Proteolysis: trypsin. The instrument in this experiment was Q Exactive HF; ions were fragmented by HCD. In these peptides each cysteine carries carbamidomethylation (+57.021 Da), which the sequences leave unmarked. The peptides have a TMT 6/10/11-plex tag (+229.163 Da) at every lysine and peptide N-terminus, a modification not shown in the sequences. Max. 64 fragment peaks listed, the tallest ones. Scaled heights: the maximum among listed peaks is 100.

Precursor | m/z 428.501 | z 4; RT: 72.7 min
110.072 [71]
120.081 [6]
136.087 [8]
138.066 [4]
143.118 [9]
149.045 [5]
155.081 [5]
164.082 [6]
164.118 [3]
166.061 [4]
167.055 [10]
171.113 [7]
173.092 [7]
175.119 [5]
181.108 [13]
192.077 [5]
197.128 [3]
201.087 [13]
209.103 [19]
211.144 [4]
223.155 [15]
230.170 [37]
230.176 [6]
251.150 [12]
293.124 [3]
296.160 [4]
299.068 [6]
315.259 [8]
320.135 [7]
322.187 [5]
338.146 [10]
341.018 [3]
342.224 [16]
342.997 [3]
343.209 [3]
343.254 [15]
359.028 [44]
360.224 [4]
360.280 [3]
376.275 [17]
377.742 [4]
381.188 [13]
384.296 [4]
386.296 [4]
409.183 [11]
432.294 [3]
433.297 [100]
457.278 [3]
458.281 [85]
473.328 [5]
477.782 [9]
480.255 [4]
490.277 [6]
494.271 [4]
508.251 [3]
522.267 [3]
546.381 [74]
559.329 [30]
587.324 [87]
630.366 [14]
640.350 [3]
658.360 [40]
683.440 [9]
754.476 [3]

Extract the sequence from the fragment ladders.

A precursor at m/z 428.501 with charge 4+ means a neutral mass of 1709.975 Da.

Starting from water plus a proton (19.018), the y series reads from the C-terminus:
y1 376.275: +357.257 = K(+229.16)
y2 433.297: +57.022 = G
y3 546.381: +113.084 = L/I
y4 683.440: +137.059 = H
y5 754.476: +71.036 = A
MH+ minus the last y ion: 956.51 = a gap (residues unknown)

The b series goes from the N-terminus, and its starting value is a proton (1.007):
b1 343.254: +342.247 = L/I with the terminal +229.16
b2 458.281: +115.027 = D
b3 587.324: +129.043 = E
b4 658.360: +71.036 = A

b 658.360 plus y 754.476 differs from the neutral mass plus two protons by 299.15 = possibly L/I + W

What the steps support is LDEA[gap 299.15]AHLGK; they leave the rest open. Each L may be isoleucine.

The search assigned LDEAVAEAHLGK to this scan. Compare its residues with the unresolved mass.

299.15: VAE, 299.148 by calculation
The whole peptide comes to 1709.972 Da, against 1709.975 measured.

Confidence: 99%
Peak labels:
433.297 → y(2)
587.324 → b(3)
458.281 → b(2)
546.381 → y(3)
110.072 → imm H
658.360 → b(4)
230.170 → intact tag
559.329 → a(3)
209.103 → int AH
376.275 → y(1)
342.224 → y(4)^2
343.254 → b(1)
223.155 → int HL-CO
630.366 → a(4)
181.108 → int AH-CO
201.087 → int EA
251.150 → int HL
409.183 → int AEAH
338.146 → int EAH
683.440 → y(4)
143.118 → int AV-CO
477.782 → y(7)^2
315.259 → a(1)
320.135 → int EAH-H2O
171.113 → int AV
173.092 → int EA-CO
322.187 → int AHL
377.742 → y(5)^2
754.476 → y(5)
640.350 → b(4)-H2O